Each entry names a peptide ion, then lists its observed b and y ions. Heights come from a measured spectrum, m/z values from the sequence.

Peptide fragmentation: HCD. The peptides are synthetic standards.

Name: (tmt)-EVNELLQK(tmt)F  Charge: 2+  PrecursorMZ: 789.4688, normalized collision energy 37
359.213 73 b1
458.281 33 b2
523.344 42 y2
572.324 30 b3
651.403 52 y3
701.367 100 b4
706.929 47 b8(2+)
764.487 52 y4
814.451 90 b5
877.571 34 y5
927.535 62 b6
1006.613 15 y6
1055.593 44 b7
1120.656 33 y7
1219.725 26 y8

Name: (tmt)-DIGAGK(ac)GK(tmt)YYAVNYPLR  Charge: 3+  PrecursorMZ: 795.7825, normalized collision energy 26
175.119 80 y1
345.197 87 b1
385.256 20 y3
458.281 80 b2
515.303 21 b3
548.319 20 y4
614.377 57 b8(2+)
662.362 22 y5
695.908 59 b9(2+)
777.440 98 b10(2+)
786.940 54 y11(2+)
812.959 64 b11(2+)
813.467 73 b6
832.468 32 y7
862.493 77 b12(2+)
900.504 39 y13(2+)
919.514 72 b13(2+)
964.533 80 y15(2+)
995.531 51 y8
1001.046 100 b14(2+)
1021.075 55 y16(2+)
1106.114 47 b16(2+)
1158.594 25 y9

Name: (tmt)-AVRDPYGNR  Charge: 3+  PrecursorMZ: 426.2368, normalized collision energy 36
175.119 84 y1
278.692 17 b3(2+)
289.162 6 y2
301.207 20 b1
303.653 5 y5(2+)
336.206 55 b4(2+)
346.183 27 y3
384.732 5 b5(2+)
400.276 18 b2
488.752 4 y8(2+)
494.774 7 b7(2+)
509.247 27 y4
551.796 14 b8(2+)
606.299 100 y5
721.326 4 y6

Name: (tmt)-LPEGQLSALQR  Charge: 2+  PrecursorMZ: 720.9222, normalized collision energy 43
175.119 95 y1
303.178 18 y2
343.254 100 b1
416.262 11 y3
440.307 4 b2
487.299 14 y4
569.350 28 b3
574.331 17 y5
626.371 15 b4
687.415 10 y6
754.430 35 b5
815.473 3 y7
867.514 6 b6
872.495 27 y8
954.546 7 b7
1001.537 7 y9
1025.583 3 b8
1098.590 38 y10

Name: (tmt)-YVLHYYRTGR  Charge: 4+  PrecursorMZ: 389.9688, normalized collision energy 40
175.119 17 y1
232.140 8 y2
245.148 1 y4(2+)
318.163 4 y7(3+)
326.680 8 y5(2+)
333.188 13 y3
371.726 1 b4(2+)
393.234 100 b1
408.212 27 y6(2+)
476.741 12 y7(2+)
492.302 40 b2
533.283 2 y8(2+)
605.386 10 b3
652.353 2 y5
815.416 2 y6

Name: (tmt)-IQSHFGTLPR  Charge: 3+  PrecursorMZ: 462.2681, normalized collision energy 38
175.119 16 y1
272.172 24 y2
343.254 44 b1
348.206 23 b4(2+)
414.230 4 y7(2+)
421.740 5 b5(2+)
450.250 8 b6(2+)
471.313 83 b2
486.303 16 y4
500.774 1 b7(2+)
543.325 100 y5
558.345 87 b3
690.393 73 y6
695.404 14 b4
827.452 4 y7
914.484 2 y8
1042.543 1 y9

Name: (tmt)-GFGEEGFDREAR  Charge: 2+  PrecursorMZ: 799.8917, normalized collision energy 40
175.119 100 y1
246.156 96 y2
287.192 67 b1
375.199 98 y3
425.712 3 y7(2+)
434.260 36 b2
491.282 28 b3
531.300 52 y4
612.796 16 b9(2+)
620.324 79 b4
646.327 2 y5
656.799 4 y11(2+)
677.317 10 b10(2+)
712.836 33 b11(2+)
749.367 57 b5
806.388 55 b6
850.417 7 y7
953.457 24 b7
979.459 3 y8
1068.484 77 b8
1224.585 5 b9
1353.627 6 b10
1424.664 24 b11

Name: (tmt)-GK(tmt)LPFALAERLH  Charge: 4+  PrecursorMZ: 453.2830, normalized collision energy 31
156.077 11 y1
269.161 1 y2
277.656 1 y4(2+)
313.174 8 y5(2+)
322.728 8 b2(2+)
369.716 12 y6(2+)
379.270 75 b3(2+)
405.235 3 y7(2+)
425.262 5 y3
427.797 2 b4(2+)
501.331 76 b5(2+)
514.657 17 b10(3+)
536.850 100 b6(2+)
552.352 7 b11(3+)
554.305 19 y4
593.392 13 b7(2+)
625.342 53 y5
628.910 2 b8(2+)
693.431 1 b9(2+)
738.426 16 y6
809.463 8 y7
956.531 1 y8

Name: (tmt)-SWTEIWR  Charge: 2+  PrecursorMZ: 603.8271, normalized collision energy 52
175.119 100 y1
317.202 68 b1
361.198 17 y2
474.282 17 y3
503.282 43 b2
603.325 6 y4
604.329 45 b3
704.373 4 y5
733.372 29 b4
890.452 1 y6

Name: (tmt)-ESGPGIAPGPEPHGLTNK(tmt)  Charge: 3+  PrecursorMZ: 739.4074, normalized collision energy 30
359.213 13 b1
376.276 8 y1
446.245 9 b2
449.769 20 y6(2+)
490.319 13 y2
498.295 42 y7(2+)
503.266 13 b3
591.366 30 y3
600.319 1 b4
611.343 10 y9(2+)
639.854 8 y10(2+)
657.341 39 b5
688.380 65 y11(2+)
704.450 16 y4
723.899 11 y12(2+)
728.375 11 b13(2+)
756.886 9 b14(2+)
761.472 65 y5
770.425 60 b6
841.462 100 b7
857.478 2 y15(2+)
863.952 1 b16(2+)
885.989 1 y16(2+)
898.531 15 y6
920.973 1 b17(2+)
929.505 2 y17(2+)
938.514 2 b8
995.584 42 y7
1124.626 2 y8
1221.631 25 b11
1278.700 5 y10
1375.753 8 y11
1446.790 1 y12

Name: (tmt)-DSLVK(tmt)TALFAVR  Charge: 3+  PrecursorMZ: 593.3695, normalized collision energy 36
175.119 86 y1
274.187 4 y2
345.197 27 b1
432.229 11 b2
492.293 9 y4
501.323 23 b5(2+)
545.313 15 b3
551.847 19 b6(2+)
567.863 15 y8(2+)
587.366 92 b7(2+)
605.377 9 y5
617.398 13 y9(2+)
643.908 86 b8(2+)
673.940 7 y10(2+)
676.414 10 y6
717.456 100 y11(2+)
752.961 64 b10(2+)
777.462 12 y7
802.495 29 b11(2+)

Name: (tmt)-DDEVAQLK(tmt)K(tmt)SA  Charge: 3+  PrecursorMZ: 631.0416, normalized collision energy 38
345.197 59 b1
446.305 10 y4(2+)
460.224 100 b2
502.847 11 y5(2+)
534.345 40 y3
566.876 14 y6(2+)
589.267 75 b3
602.395 23 y7(2+)
651.929 18 y8(2+)
679.390 29 b8(2+)
688.335 49 b4
716.450 36 y9(2+)
759.372 36 b5
773.964 23 y10(2+)
887.431 45 b6
891.603 14 y4
1000.515 19 b7
1004.687 6 y5
1203.782 6 y7